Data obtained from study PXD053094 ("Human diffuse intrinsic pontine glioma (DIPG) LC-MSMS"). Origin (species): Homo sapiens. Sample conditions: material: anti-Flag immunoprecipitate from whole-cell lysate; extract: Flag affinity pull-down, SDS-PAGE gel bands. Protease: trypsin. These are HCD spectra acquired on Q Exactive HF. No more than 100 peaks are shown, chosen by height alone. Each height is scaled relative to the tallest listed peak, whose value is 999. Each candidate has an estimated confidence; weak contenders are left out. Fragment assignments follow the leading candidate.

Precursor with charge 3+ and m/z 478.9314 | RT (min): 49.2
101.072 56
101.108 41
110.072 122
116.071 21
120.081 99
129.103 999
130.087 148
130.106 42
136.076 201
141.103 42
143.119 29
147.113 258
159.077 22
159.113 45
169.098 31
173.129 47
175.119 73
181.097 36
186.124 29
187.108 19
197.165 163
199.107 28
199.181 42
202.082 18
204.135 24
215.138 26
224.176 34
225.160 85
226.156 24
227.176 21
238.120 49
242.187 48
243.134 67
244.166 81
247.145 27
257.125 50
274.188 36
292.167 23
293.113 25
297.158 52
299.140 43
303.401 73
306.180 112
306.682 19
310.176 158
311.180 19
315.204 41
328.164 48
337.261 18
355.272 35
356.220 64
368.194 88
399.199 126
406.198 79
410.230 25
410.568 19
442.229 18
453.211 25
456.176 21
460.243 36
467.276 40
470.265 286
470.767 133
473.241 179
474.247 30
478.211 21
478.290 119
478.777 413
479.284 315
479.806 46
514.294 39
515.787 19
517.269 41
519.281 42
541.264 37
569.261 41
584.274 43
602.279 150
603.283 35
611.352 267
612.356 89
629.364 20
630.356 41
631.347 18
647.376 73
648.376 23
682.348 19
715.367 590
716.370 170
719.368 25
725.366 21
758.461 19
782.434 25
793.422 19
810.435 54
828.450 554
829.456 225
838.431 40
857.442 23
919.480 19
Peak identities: 147.113 y1 +K, 244.166 y2 +P, 315.204 y3 +A, 514.294 y5 +AQ, 611.352 y6 +P, 306.180 y6 2+, 257.125 b2 +(+57.02)-AQ, 328.164 b3 +A, 399.199 b4 +A, 725.366 b8, 129.103 y1-H2O, 130.087 y1-NH3, 226.156 y2-H2O, 453.211 b5-NH3, 101.072 a1, 101.108 K immonium, 130.106 y1-H2O isotope, 306.682 y6 2+ isotope, 612.356 y6 isotope
Match: (+57.02)-AQAAAPASVPAQAPK
Est. probability: 75%
Next best: none